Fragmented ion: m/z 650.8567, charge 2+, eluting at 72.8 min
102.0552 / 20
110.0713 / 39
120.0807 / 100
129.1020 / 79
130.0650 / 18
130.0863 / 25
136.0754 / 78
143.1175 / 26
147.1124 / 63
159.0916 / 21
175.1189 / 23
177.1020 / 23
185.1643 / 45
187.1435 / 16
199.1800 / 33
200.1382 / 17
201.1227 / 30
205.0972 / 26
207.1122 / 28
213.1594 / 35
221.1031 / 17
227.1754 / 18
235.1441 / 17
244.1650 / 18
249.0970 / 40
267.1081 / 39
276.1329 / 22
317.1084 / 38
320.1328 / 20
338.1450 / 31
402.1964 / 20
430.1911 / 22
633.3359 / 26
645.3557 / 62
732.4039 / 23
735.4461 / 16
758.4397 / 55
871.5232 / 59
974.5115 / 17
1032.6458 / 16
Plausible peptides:
  SDNILLGLDGGVK, probability 0.90
Monoisotopic mass: 1299.7034 Da; Precursor error: -3.5 ppm; Matched intensity: 32%; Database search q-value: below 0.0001; Neutral mass: 1299.699 Da; Order not fixed by the main ion series: S1-N3, G7-V12
Assignments:
129.1020  y1-H2O
147.1124  y1
645.3557  y7
871.5232  y9
758.4397  y8
317.1084  b3
130.0863  y1-NH3
430.1911  b4
402.1964  a4

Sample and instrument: Derived from Nasonia vitripennis. Peptides were produced with trypsin as the protease. For these measurements the instrument was Q Exactive HF.